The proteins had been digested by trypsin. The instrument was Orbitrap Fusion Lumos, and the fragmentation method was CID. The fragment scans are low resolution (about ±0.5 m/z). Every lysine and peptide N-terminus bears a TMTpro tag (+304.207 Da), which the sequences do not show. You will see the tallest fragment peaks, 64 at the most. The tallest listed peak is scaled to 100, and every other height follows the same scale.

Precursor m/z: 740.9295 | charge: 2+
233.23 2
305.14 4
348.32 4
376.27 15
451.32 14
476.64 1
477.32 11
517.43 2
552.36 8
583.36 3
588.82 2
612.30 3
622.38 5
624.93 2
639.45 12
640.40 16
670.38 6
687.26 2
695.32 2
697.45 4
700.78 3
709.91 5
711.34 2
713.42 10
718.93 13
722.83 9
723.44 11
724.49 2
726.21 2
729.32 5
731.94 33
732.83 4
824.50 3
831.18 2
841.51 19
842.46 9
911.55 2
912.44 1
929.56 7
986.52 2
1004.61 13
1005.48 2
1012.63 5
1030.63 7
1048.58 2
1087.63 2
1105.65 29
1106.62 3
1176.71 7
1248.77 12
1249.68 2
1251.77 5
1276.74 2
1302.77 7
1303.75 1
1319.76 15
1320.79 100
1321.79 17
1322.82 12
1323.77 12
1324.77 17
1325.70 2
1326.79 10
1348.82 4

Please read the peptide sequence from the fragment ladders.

Charge 2+ and m/z 740.9295 put the neutral mass of the precursor at 1479.844 Da.

y series, C-terminal end first, starting from the mass of water plus a proton (19.018):
y1 451.32: +432.30 = K(+304.21)
y2 552.36: +101.04 = T
y3 639.45: +87.09 = S
y5 841.51: +202.06 = a gap consistent with A + M, or C + V, or D + S, or T + T
y6 1004.61: +163.10 = Y
y7 1105.65: +101.04 = T
From: last y ion; to: whole peptide (MH+); difference: 375.20 = A with the terminal +304.21

b ions, from the N-terminus, starting at a proton (1.007):
b1 376.27: +375.26 = A with the terminal +304.21
b2 477.32: +101.05 = T
b3 640.40: +163.08 = Y
b 929.56: +289.16 = a gap consistent with C + W
b 1030.63: +101.07 = T
Mass difference, last b ion to MH+ minus H2O: 432.21 = K(+304.21)

Sequence with mass gaps: ATY[gap 202.06]STK.

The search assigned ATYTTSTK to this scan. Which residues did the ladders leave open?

202.06 = TT (calculated 202.095)
Its calculated mass is 1479.843 Da, and the precursor gives 1479.844.

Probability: 99%
Fragment ions: [(348.32, "a_1+"), (376.27, "b_1+"), (451.32, "y_1+"), (477.32, "b_2+"), (552.36, "y_2+"), (612.30, "a_3+"), (639.45, "y_3+"), (640.40, "b_3+"), (713.42, "a_4+"), (723.44, "b_4-H2O+ or y_4-NH3+"), (731.94, "prec-H2O++"), (841.51, "y_5+"), (911.55, "b_6-H2O+"), (929.56, "b_6+"), (986.52, "y_6-H2O+"), (1004.61, "y_6+"), (1005.48, "y_6+ isotope"), (1012.63, "b_7-H2O+"), (1030.63, "b_7+"), (1087.63, "y_7-H2O+"), (1105.65, "y_7+"), (1106.62, "y_7+ isotope")]